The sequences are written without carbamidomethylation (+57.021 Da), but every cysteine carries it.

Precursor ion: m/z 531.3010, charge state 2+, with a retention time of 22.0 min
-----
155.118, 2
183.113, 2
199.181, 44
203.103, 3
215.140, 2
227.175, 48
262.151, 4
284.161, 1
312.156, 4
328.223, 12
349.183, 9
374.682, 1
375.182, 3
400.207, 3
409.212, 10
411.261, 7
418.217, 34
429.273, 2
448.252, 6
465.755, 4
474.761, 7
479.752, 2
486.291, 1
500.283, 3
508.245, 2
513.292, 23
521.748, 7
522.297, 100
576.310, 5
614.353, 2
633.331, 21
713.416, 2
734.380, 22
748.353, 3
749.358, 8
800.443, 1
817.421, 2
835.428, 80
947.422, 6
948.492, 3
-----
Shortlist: {"LLTTGQVSSR": "high"}
PTMs: none
Molecular formula: C44H80N14O16
Precursor error: -0.2 ppm
Explained intensity: 85%
Observed mass: 1060.587 Da
What each peak is:
-----
155.118, 2 [unassigned]
183.113, 2 [unassigned]
199.181, 44 [a2]
203.103, 3 [int. TT]
215.140, 2 [int. LT]
227.175, 48 [b2]
262.151, 4 [y2]
284.161, 1 [unassigned]
312.156, 4 [unassigned]
328.223, 12 [b3]
349.183, 9 [y3]
374.682, 1 [unassigned]
375.182, 3 [unassigned]
400.207, 3 [unassigned]
409.212, 10 [y8-H2O++]
411.261, 7 [b4-H2O]
418.217, 34 [y8++]
429.273, 2 [b4]
448.252, 6 [y4]
465.755, 4 [y9-H2O++]
474.761, 7 [y9++]
479.752, 2 [unassigned]
486.291, 1 [b5]
500.283, 3 [unassigned]
508.245, 2 [unassigned]
513.292, 23 [unassigned]
521.748, 7 [unassigned]
522.297, 100 [parent-H2O++]
576.310, 5 [y5]
614.353, 2 [b6]
633.331, 21 [y6]
713.416, 2 [b7]
734.380, 22 [y7]
748.353, 3 [unassigned]
749.358, 8 [unassigned]
800.443, 1 [unassigned]
817.421, 2 [y8-H2O]
835.428, 80 [y8]
947.422, 6 [unassigned]
948.492, 3 [unassigned]
-----

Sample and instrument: Conditions of this sample: run type: standard. Fragmentation was carried out by HCD. No biological sample was used; the peptides were synthesised.